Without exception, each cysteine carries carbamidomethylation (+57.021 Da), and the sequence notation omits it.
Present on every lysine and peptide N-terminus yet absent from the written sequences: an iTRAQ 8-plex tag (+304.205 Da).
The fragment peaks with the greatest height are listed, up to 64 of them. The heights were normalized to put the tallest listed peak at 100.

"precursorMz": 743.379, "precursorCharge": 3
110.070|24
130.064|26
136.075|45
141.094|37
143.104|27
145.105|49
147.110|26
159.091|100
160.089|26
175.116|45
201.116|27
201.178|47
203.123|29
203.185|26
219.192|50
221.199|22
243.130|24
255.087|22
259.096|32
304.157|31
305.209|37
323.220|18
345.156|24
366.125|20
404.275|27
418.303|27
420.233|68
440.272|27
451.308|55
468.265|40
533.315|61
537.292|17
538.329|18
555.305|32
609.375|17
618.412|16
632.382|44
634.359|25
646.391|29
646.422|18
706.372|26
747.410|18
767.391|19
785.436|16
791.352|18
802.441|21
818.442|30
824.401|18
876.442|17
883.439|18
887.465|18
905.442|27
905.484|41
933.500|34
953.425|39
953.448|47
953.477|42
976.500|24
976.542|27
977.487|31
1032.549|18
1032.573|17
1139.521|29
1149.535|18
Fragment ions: 136.075: imm. Y | 159.091: imm. W | 175.116: y1 | 305.209: intact tag | 537.292: b2-H2O | 555.305: b2 | 632.382: y6 | 634.359: b3-H2O | 747.410: y7 | 767.391: b4 | 818.442: y8 | 824.401: b5 | 887.465: y9-H2O | 905.484: y9 | 953.448: b6 | 976.500: y10 | 1139.521: b7
Assignment: YSPN(+0.98)GEWIASADVSGTIR 98%
Mods: deamidation on N4 | Chemical formula: C91[13C]7H150N25[15N]O33 | Explained intensity: 30% | Order not shown by the fragments: Y1-S2, P3-N4, V13-I17

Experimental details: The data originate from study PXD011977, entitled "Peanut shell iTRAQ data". The sample derives from Arachis hypogaea. Conditions of this sample: run type: fraction series; material: shell; extract: high-pH reversed-phase peptide fraction; itraq channels: mixed treatment conditions. The proteins underwent trypsin digestion. The data come from TripleTOF 5600.